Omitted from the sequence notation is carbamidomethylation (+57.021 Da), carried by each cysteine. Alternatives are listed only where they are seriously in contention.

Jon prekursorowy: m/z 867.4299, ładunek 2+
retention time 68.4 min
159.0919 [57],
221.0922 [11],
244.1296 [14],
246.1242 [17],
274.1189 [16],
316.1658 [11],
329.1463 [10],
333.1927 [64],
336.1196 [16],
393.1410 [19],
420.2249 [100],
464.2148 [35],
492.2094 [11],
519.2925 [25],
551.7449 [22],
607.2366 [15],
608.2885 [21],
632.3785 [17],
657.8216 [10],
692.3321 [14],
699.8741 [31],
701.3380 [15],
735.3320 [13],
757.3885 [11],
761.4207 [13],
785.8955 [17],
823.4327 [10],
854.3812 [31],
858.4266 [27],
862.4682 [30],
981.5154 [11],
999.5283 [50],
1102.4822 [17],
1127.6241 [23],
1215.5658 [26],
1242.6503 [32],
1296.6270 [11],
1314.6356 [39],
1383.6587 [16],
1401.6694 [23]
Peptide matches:
- YGDGVDKHTELVSWK, confident
Theoretical neutral mass: 1732.8420 Da | Precursor mass error: +1.8 ppm | Explained intensity: 99% | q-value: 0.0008 | Observed mass: 1732.845 Da | Termini: one end was not made by the enzyme | Residues the ladder does not order: W14-K15
Identified fragments: 159.0919 (imm. W) | 221.0922 (b2+) | 244.1296 (int DK) | 246.1242 (int SW-CO) | 274.1189 (int SW) | 316.1658 (y2-NH3+) | 329.1463 (int GDGV) | 333.1927 (y2+) | 336.1196 (b3+) | 393.1410 (b4+) | 420.2249 (y3+) | 464.2148 (a5+) | 492.2094 (b5+) | 519.2925 (y4+) | 551.7449 (b10++) | 607.2366 (b6+) | 608.2885 (b11++) | 632.3785 (y5+) | 657.8216 (b12++) | 692.3321 (b13-H2O++) | 699.8741 (y12++) | 701.3380 (b13++) | 735.3320 (b7+) | 757.3885 (y13++) | 761.4207 (y6+) | 785.8955 (y14++) | 854.3812 (b8-H2O+) | 858.4266 (precursor-H2O++) | 862.4682 (y7+) | 981.5154 (y8-H2O+) | 999.5283 (y8+) | 1102.4822 (b10+) | 1127.6241 (y9+) | 1215.5658 (b11+) | 1242.6503 (y10+) | 1296.6270 (b12-H2O+) | 1314.6356 (b12+) | 1383.6587 (b13-H2O+) | 1401.6694 (b13+)

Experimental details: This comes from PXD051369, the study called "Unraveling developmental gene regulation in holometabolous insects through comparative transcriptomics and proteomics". The sample was sourced from Bombyx mori. Experimental condition: material: whole animal; time: egg, freshly laid (white); stage: egg. The peptides come from proteins digested with trypsin. How were the spectra acquired? On Orbitrap Exploris 480, using HCD.